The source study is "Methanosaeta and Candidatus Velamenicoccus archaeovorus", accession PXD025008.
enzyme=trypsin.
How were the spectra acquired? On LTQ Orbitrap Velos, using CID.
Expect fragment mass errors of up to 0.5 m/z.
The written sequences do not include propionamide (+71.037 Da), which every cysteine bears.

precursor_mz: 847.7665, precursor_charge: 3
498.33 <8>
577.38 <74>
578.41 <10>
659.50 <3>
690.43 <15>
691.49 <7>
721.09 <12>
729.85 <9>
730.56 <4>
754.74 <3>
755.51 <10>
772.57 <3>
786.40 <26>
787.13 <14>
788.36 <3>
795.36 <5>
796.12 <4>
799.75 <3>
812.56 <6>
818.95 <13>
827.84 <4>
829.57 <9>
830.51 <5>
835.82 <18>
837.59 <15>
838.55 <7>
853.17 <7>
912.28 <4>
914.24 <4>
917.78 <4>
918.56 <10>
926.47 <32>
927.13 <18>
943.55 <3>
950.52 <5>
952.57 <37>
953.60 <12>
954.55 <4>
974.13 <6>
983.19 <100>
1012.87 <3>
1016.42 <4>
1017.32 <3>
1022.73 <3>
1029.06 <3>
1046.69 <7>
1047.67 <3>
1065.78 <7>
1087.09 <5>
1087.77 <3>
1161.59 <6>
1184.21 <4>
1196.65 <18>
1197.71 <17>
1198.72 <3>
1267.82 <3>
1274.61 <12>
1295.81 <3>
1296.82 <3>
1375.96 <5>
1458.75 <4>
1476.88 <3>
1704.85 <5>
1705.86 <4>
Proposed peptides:
#1 AALLEDAAYQDITTLDFIPFSAR (firm)
Modifications: none | Molecular formula: C116H177N27O37 | Monoisotopic mass: 2540.2799 Da | Explained intensity: 68% | Cleavages seen: 13 of 22 | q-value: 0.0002 | Observed mass: 2540.278 Da | Residues the ladder does not order: A1-L4, D6-A8, P19-A22
Fragment assignments:
y5	577.38
y6	690.43
y7	837.59
y8	952.57
y9	1065.78
y11	1267.82
y14 2+	812.56
y19 2+	1087.09
b5	498.33
b8	755.51
b9	918.56
b10	1046.69
b11	1161.59
b12	1274.61
b14	1476.88
b16	1704.85
b16 2+	853.17
b17 2+	926.47
b18 2+	983.19
b22 2+	1184.21
b14-H2O	1458.75
b14-H2O 2+	729.85
b15-H2O 2+	786.40
b18-H2O 2+	974.13
y5 isotope	578.41
y6 isotope	691.49
y7 isotope	838.55
y8 isotope	953.60
b16 isotope	1705.86